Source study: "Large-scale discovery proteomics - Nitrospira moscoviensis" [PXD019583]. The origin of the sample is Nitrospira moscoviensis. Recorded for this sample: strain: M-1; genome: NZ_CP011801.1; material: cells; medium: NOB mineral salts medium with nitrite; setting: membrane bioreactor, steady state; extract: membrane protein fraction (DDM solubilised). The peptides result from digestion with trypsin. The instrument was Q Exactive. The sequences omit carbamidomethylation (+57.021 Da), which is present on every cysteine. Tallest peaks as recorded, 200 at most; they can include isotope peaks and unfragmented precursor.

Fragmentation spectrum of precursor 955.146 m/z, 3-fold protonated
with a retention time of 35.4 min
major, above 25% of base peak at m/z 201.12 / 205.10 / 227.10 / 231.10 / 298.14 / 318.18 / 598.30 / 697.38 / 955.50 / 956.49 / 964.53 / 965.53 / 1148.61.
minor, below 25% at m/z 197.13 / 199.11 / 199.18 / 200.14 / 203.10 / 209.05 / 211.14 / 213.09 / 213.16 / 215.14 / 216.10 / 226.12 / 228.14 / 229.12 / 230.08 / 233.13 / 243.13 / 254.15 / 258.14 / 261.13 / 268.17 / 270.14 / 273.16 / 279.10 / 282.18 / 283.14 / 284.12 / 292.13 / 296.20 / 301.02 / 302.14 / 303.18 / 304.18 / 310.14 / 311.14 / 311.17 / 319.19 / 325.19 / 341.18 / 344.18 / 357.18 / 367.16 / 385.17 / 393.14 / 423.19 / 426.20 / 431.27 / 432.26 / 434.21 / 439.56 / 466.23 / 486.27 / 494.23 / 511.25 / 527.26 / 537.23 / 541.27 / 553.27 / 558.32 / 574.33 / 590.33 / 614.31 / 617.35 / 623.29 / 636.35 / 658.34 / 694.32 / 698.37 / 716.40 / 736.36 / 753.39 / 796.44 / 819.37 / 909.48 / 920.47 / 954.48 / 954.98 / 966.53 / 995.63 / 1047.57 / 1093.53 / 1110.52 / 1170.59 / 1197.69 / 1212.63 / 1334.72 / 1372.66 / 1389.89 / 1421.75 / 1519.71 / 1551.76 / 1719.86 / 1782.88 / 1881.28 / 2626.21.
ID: GFLLWSVDYPEASSVTM[Oxidation]PAVVASGHAR
Match probability: 0.90
Modified residues: oxidation on M17
Elemental formula: C129H195N33O39S
Monoisotopic mass: 2862.4011 Da
Explained intensity: 37%
Cleavages seen: 11 of 26
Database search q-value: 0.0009
Protein: precorrin-2 dehydrogenase (NITMOv2_1745, A0A0K2GB39)
Precursor neutral mass: 2862.416 Da
Residues whose order the peaks leave open: G1-F2, S6-Y9, P10-V15, T16-M17, P18-A19, S23-R27
Matched peaks:
205.10	b2
216.10	internal-ASG
258.14	internal-VAS
268.17	internal-PAV
284.12	internal-SVD-H2O
298.14	internal-PEA
302.14	internal-SVD
318.18	b3
319.19	b3 13C
385.17	internal-PEAS
431.27	b4
486.27	internal-LWSV
527.26	y5
598.30	y6
617.35	b5
697.38	y7
796.44	y8
964.53	y10
965.53	y10 13C
966.53	y10 13C2
1047.57	y11-CH4SO
1212.63	y12
1334.72	y14-CH4SO
1421.75	y15-CH4SO
1782.88	y18
Likely also present: TEISQVGTISANNDKTIGDLIAEAM[Oxidation]EK, charge 3, m/z 955.48; its peaks: b2 231.10, b3 344.18, y3 423.19, y4 494.23, b6 658.34, y8 920.47